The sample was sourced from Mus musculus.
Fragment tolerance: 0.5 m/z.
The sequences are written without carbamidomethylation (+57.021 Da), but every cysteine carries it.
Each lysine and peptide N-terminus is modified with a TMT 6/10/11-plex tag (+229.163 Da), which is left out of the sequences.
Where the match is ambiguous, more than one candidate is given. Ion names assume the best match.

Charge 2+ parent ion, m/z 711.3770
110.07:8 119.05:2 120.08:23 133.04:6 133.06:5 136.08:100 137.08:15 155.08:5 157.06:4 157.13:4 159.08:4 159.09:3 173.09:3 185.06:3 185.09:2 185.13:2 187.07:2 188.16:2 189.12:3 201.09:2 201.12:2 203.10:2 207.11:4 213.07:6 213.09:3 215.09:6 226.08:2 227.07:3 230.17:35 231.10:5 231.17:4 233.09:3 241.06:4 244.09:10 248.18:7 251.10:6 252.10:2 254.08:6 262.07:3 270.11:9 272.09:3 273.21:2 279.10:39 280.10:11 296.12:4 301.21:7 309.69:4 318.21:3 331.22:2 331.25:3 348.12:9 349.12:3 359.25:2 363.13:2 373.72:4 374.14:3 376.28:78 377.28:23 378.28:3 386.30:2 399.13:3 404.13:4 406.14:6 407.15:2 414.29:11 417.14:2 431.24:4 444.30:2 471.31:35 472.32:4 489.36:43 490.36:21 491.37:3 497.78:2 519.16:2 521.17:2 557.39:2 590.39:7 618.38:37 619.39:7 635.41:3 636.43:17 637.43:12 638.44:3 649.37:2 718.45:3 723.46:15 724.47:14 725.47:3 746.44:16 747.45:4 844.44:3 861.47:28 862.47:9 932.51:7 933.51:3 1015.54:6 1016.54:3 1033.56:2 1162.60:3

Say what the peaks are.
y1 = 376.28, b1 = 377.28, b1 isotope = 378.28, y2-H2O = 471.31, y2 = 489.36, b2 = 490.36, b2 isotope = 491.37, b4-H2O = 844.44, y5 = 932.51

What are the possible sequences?
M[Oxidation]LEY[Phospho]ALK
Estimated confidence: 90%

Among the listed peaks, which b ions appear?
b1 and b2.

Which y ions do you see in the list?
y1, y2 and y5.

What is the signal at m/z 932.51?
Ion y5 is the peak at m/z 932.51: the last 5 residues (EYALK), charge 1+.